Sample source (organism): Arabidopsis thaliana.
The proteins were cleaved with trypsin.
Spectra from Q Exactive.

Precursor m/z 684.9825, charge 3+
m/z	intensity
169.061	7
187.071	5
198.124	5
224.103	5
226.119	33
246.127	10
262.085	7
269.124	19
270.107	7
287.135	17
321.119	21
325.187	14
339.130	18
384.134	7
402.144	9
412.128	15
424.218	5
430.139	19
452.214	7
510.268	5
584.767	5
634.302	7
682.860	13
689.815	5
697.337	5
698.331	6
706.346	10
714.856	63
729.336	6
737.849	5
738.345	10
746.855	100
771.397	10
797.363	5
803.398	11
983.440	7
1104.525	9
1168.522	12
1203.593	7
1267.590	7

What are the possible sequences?
EGTC[Carbamidomethyl]LPQVGQWNM[Oxidation]M[Oxidation]NKK (firm)

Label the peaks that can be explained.
- 797.363: y6+
- 983.440: y7+
- 1168.522: y9+
- 584.767: y9++
- 1267.590: y10+
- 634.302: y10++
- 698.331: y11++
- 746.855: y12++
- 803.398: y13++
- 187.071: b2+
- 1104.525: y9-CH4SO+
- 1203.593: y10-CH4SO+
- 689.815: y11-NH3++
- 714.856: y12-CH4SO++
- 738.345: y12-NH3++
- 771.397: y13-CH4SO++
- 169.061: b2-H2O+
- 270.107: b3-H2O+
- 430.139: b4-H2O+
- 325.187: int PQV
- 510.268: int PQVGQ

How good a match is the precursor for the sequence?
Using the theoretical m/z of 684.9815, one obtains an error of +1.4 ppm.